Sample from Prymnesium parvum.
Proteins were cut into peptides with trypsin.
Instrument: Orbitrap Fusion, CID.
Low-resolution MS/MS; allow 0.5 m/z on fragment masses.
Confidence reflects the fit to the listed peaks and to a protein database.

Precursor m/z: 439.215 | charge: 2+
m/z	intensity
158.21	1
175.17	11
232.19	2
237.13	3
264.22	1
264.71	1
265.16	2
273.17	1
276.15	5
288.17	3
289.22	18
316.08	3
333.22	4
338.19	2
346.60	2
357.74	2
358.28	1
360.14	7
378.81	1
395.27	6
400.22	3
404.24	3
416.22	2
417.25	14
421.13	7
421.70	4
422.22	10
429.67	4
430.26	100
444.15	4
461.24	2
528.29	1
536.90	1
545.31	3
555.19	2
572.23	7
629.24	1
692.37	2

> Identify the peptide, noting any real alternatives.
QGFQQGGR (confidence 99%)

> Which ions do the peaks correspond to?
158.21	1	?
175.17	11	y1+
232.19	2	y2+
237.13	3	?
264.22	1	?
264.71	1	?
265.16	2	?
273.17	1	?
276.15	5	?
288.17	3	?
289.22	18	y3+
316.08	3	b3-NH3+
333.22	4	b3+
338.19	2	?
346.60	2	?
357.74	2	?
358.28	1	?
360.14	7	?
378.81	1	?
395.27	6	?
400.22	3	y4-NH3+
404.24	3	?
416.22	2	?
417.25	14	y4+
421.13	7	?
421.70	4	?
422.22	10	?
429.67	4	?
430.26	100	parent-H2O++
444.15	4	b4-NH3+
461.24	2	b4+
528.29	1	?
536.90	1	?
545.31	3	y5+
555.19	2	?
572.23	7	b5-NH3+
629.24	1	?
692.37	2	?

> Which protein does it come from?
Polyadenylate-binding protein (AB1Y20_007523, A0AB34IY51), residues 491 to 498.